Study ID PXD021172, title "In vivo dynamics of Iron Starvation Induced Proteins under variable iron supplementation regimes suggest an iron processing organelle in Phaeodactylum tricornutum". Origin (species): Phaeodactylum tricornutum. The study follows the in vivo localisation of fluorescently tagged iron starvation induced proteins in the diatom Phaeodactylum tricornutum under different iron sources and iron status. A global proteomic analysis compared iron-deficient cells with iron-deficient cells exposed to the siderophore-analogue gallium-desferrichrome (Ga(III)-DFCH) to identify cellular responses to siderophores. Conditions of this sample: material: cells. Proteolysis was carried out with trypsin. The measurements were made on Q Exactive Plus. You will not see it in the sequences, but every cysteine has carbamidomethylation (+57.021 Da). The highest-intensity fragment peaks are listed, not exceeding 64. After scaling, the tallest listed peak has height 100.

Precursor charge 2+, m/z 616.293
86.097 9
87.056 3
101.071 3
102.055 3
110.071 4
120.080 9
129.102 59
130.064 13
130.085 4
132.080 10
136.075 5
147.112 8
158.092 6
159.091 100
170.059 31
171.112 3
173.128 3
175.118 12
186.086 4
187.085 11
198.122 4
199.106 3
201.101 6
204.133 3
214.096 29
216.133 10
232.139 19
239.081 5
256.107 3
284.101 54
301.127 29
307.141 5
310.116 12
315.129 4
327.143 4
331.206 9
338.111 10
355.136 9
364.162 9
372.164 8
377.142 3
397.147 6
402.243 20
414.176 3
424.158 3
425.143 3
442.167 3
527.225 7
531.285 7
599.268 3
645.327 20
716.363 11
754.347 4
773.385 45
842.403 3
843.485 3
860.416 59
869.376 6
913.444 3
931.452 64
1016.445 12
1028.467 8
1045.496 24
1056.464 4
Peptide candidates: {"WNASGANEAVGR": "99%"}
Backbone bonds with an ion: 11 of 11
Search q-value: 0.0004
Organism: Phaeodactylum tricornutum
Measured neutral mass: 1230.571 Da
Residues whose order the peaks leave open: none
Fragment ions:
| m/z | ion |
|---|---|
| 159.091 | imm. W |
| 931.452 | y10 |
| 860.416 | y9 |
| 284.101 | b2-NH3 |
| 773.385 | y8 |
| 301.127 | b2 |
| 1045.496 | y11 |
| 645.327 | y6 |
| 402.243 | y4 |
| 232.139 | y2 |
| 175.118 | y1 |
| 716.363 | y7 |
| 355.136 | b3-NH3 |
| 331.206 | y3 |
| 372.164 | b3 |
| 1028.467 | y11-NH3 |
| 531.285 | y5 |
| 158.092 | y1-NH3 |
| 186.086 | internal-NA |
| 315.129 | internal-ANE |
| 913.444 | y10-H2O |
| 442.167 | b4-NH3 |
| 842.403 | y9-H2O |
| 102.055 | imm. E |
| 87.056 | imm. N |
| 171.112 | internal-AV |
Probable co-eluting peptide: SKFDNLYGCK, charge 2, m/z 616.29; its peaks: y1 147.112, b2 216.133, y2 307.141, y3 364.162, y4 527.225, y6 754.347, y7 869.376, y8 1016.445